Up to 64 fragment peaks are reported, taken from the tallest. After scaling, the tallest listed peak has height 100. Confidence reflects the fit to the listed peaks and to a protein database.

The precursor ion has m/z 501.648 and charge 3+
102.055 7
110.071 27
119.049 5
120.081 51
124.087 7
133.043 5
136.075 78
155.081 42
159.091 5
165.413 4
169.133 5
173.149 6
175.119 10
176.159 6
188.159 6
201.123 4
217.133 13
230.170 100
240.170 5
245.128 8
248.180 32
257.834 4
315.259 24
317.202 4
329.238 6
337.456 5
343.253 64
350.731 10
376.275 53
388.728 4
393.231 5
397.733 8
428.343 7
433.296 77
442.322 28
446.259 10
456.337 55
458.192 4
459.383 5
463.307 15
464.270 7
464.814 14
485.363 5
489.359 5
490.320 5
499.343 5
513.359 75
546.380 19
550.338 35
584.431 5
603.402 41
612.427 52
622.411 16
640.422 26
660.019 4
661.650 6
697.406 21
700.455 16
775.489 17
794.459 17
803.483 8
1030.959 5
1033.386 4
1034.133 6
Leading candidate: [TMT6plex]-LLPSYPGIGK[TMT6plex] (confidence 99%)
Formula: C66[13C]8H121N13[15N]2O17
Cleavages seen: 8 of 9
Species: Mus musculus
Stretches of unproven order: P3-S4
Peak annotations: immonium Y at 136.075, internal PG at 155.081, cleaved tag at 230.170, a1 at 315.259, b1 at 343.253, y5(2+) at 350.731, y1 at 376.275, a2 at 428.343, y2 at 433.296, b2 at 456.337, y3 at 546.380, y4 at 603.402, a4 at 612.427, b4-H2O at 622.411, b4 at 640.422, y5 at 700.455, a5 at 775.489, b5 at 803.483

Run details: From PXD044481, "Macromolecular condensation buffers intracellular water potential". Species: Mus musculus. Experimental condition: material: primary lung fibroblasts; tmt channels: control, hypoosmotic, hyperosmotic, low temperature, high temperature (duplicates) mixed in one run. Peptides were produced with trypsin as the protease. Setup: Q Exactive, HCD.